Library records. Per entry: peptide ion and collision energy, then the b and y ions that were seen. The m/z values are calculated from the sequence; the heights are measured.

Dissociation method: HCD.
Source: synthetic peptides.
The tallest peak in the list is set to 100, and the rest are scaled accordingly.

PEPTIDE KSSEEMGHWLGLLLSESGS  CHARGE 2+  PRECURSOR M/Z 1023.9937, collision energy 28
<pre>
163.071(2) = y(2)
216.134(4) = b(2)
250.103(15) = y(3)
379.146(7) = y(4)
432.209(5) = b(4)
466.178(25) = y(5)
536.729(4) = b(9)^2+
561.251(13) = b(5)
579.262(29) = y(6)
593.271(8) = b(10)^2+
621.782(26) = b(11)^2+
678.324(70) = b(12)^2+
692.346(20) = y(7)
734.866(100) = b(13)^2+
749.313(6) = b(7)
791.408(75) = b(14)^2+
805.430(9) = y(8)
834.924(37) = b(15)^2+
862.452(16) = y(9)
886.372(31) = b(8)
899.446(44) = b(16)^2+
942.962(45) = b(17)^2+
971.472(27) = b(18)^2+
975.536(14) = y(10)
1072.452(22) = b(9)
1161.615(5) = y(11)
1185.536(39) = b(10)
1242.557(7) = b(11)
1355.641(19) = b(12)
1468.725(12) = b(13)
</pre>

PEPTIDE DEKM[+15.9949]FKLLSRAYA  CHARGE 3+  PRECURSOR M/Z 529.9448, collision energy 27
<pre>
187.090(5) = b(3)^2+
245.077(30) = b(2)
253.118(4) = y(2)
340.690(3) = y(6)^2+
373.172(6) = b(3)
397.232(16) = y(7)^2+
398.189(21) = b(6)^2+
454.731(48) = b(7)^2+
461.279(7) = y(8)^2+
480.257(5) = y(4)
511.273(13) = b(8)^2+
520.207(5) = b(4)
534.814(8) = y(9)^2+
567.289(73) = y(5)
608.331(31) = y(10)^2+
667.276(18) = b(5)
672.379(65) = y(11)^2+
680.373(100) = y(6)
736.900(7) = y(12)^2+
749.890(9) = b(12)^2+
793.457(57) = y(7)
795.371(13) = b(6)
908.455(3) = b(7)
</pre>

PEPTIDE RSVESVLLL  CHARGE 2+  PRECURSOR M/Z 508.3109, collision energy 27
<pre>
132.102(9) = y(1)
245.186(22) = y(2)
329.680(7) = b(6)^2+
358.270(1) = y(3)
386.222(12) = b(7)^2+
442.764(2) = b(8)^2+
472.251(1) = b(4)
559.283(4) = b(5)
658.352(45) = b(6)
771.436(100) = b(7)
884.520(22) = b(8)
</pre>

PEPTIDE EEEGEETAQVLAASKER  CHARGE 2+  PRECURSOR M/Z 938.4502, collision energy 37
<pre>
175.119(31) = y(1)
259.092(45) = b(2)
304.162(11) = y(2)
388.135(8) = b(3)
432.257(11) = y(3)
445.157(12) = b(4)
519.289(35) = y(4)
536.809(2) = y(10)^2+
574.199(6) = b(5)
587.333(2) = y(11)^2+
590.326(45) = y(5)
651.854(2) = y(12)^2+
661.363(77) = y(6)
703.242(3) = b(6)
774.447(100) = y(7)
804.289(3) = b(7)
873.515(70) = y(8)
875.326(2) = b(8)
1001.574(67) = y(9)
1072.611(76) = y(10)
1173.659(69) = y(11)
1302.701(41) = y(12)
1431.744(10) = y(13)
1488.765(21) = y(14)
1617.808(6) = y(15)
</pre>

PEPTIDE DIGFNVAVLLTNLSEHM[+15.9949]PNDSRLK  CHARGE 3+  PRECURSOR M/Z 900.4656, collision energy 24
<pre>
229.118(21) = b(2)
286.140(21) = b(3)
433.208(8) = b(4)
547.251(8) = b(5)
646.320(25) = b(6)
717.357(8) = b(7)
778.878(8) = y(13)^2+
816.425(8) = b(8)
829.402(21) = y(14)^2+
862.454(8) = b(16)^2+
885.944(21) = y(15)^2+
929.509(4) = b(9)
942.486(50) = y(16)^2+
992.020(38) = y(17)^2+
1027.539(100) = y(18)^2+
1077.073(21) = y(19)^2+
1134.094(58) = y(20)^2+
1207.628(8) = y(21)^2+
1236.139(75) = y(22)^2+
1370.768(8) = b(13)
</pre>

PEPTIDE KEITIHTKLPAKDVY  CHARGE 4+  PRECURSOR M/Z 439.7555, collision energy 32
<pre>
182.081(100) = y(1)
258.145(4) = b(2)
281.150(3) = y(2)
346.684(45) = y(6)^2+
355.554(2) = b(9)^3+
361.713(6) = b(6)^2+
371.229(6) = b(3)
387.905(2) = b(10)^3+
391.221(3) = y(10)^3+
403.226(2) = y(7)^2+
467.274(7) = y(8)^2+
472.277(10) = b(4)
476.285(12) = b(8)^2+
492.624(12) = b(13)^3+
500.292(1) = y(13)^3+
524.271(6) = y(4)
525.647(4) = b(14)^3+
532.827(6) = b(9)^2+
581.353(3) = b(10)^2+
585.361(6) = b(5)
586.327(4) = y(10)^2+
595.309(11) = y(5)
616.872(3) = b(11)^2+
680.919(2) = b(12)^2+
692.361(20) = y(6)
722.420(4) = b(6)
738.433(3) = b(13)^2+
805.445(5) = y(7)
823.467(4) = b(7)
1064.646(2) = b(9)
</pre>

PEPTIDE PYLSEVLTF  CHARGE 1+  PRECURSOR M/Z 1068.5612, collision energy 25
<pre>
261.123(12) = b(2)
374.207(28) = b(3)
461.239(13) = b(4)
590.282(57) = b(5)
689.350(100) = b(6)
802.435(56) = b(7)
903.482(34) = b(8)
</pre>

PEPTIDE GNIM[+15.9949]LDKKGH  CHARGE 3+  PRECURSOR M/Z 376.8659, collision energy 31
<pre>
156.077(76) = y(1)
172.072(41) = b(2)
213.098(43) = y(2)
235.148(44) = y(4)^2+
285.156(3) = b(3)
292.661(15) = y(5)^2+
341.193(37) = y(3)
349.203(46) = y(6)^2+
422.721(100) = y(7)^2+
469.288(25) = y(4)
479.263(42) = y(8)^2+
487.260(10) = b(9)^2+
584.315(42) = y(5)
697.399(43) = y(6)
844.435(6) = y(7)
</pre>